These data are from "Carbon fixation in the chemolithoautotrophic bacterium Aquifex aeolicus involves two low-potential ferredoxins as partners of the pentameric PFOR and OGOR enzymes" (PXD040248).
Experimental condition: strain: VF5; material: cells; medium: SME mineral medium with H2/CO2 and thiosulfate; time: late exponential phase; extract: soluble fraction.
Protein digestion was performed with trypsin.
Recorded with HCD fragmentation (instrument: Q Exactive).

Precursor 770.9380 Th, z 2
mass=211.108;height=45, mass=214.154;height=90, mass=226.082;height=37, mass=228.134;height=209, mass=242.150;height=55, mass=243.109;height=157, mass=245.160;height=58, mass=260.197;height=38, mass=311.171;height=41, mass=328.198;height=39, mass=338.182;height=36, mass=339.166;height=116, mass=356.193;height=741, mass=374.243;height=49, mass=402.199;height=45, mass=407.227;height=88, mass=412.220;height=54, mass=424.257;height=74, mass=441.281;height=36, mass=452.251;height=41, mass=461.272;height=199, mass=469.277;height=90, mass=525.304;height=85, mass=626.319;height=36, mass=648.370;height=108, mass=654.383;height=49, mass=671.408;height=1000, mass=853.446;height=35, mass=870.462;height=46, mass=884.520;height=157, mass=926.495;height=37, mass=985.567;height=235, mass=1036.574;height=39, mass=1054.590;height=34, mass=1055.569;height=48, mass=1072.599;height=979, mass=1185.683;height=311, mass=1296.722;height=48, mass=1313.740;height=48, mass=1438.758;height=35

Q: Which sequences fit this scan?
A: LNQISTNVPISNIK - 99%

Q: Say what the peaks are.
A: b2-NH3 = 211.108 | internal QI-CO = 214.154 | b2 = 228.134 | internal QI = 242.150 | internal NQ = 243.109 | y2 = 260.197 | internal NVP = 311.171 | a3 = 328.198 | b3-H2O = 338.182 | b3-NH3 = 339.166 | b3 = 356.193 | y3 = 374.243 | internal STNV = 402.199 | internal TNVP = 412.220 | internal NVPI = 424.257 | a4 = 441.281 | b4-NH3 = 452.251 | y4 = 461.272 | b4 = 469.277 | internal PISNI = 525.304 | y12-H2O++ = 648.370 | y6-NH3 = 654.383 | y6 = 671.408 | b8-NH3 = 853.446 | b8 = 870.462 | y8 = 884.520 | y9 = 985.567 | y10-H2O = 1054.590 | y10-NH3 = 1055.569 | y10 = 1072.599 | y11 = 1185.683 | y12-NH3 = 1296.722 | y12 = 1313.740

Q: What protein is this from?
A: CRISPR-associated protein Cmr3 (aq_386, O66707), residues 295 to 308.

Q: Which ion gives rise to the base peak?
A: The annotation at m/z 671.408 is y6, which stands for the last 6 residues (PISNIK), charge 1+.

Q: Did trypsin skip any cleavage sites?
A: No, none.